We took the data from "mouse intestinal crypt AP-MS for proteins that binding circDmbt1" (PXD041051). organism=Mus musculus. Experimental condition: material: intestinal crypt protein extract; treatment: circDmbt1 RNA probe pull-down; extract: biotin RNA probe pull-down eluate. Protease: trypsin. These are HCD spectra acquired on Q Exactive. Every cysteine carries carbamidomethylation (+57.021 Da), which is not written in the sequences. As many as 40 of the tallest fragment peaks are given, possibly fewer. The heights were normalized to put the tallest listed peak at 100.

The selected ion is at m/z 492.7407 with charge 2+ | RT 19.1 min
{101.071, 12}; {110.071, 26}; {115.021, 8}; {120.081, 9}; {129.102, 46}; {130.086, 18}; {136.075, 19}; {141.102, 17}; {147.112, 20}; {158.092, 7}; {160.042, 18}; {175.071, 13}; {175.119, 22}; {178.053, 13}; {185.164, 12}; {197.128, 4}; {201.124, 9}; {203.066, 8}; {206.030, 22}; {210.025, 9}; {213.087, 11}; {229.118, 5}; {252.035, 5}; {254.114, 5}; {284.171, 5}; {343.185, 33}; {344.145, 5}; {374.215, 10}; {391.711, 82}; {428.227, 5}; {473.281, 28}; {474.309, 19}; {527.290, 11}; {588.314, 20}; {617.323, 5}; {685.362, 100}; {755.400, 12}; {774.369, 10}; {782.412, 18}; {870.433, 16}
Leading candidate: DSPPDVAGAR - 0.99
Mods: none | Chemical formula: C40H65N13O16 | Monoisotopic mass: 983.4672 Da | Precursor error: -0.4 ppm | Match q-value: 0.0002 | From protein: Probable arginine--tRNA ligase, mitochondrial (Rars2, Q3U186) | Position in protein: 543-552 | Protein's organism: Mus musculus | Measured neutral mass: 983.467 Da | Residues whose order the peaks leave open: D1-S2, A7-A9
Peak labels: 175.12: y1 +R | 374.22: y4 +AGA | 473.28: y5 +V | 588.31: y6 +D | 685.36: y7 +P | 343.19: y7++ | 782.41: y8 +P | 391.71: y8++ | 203.07: b2 +DS | 158.09: y1-NH3 | 175.07: a2 | 213.09: int. PD
Further peaks fit a co-eluting peptide: IDDIVSGHK, 2+, precursor 492.26. Ions: 147.11: y1 | 229.12: b2 | 284.17: y2 | 344.15: b3 | 428.23: y4 | 527.29: y5 | 755.40: y7 | 870.43: y8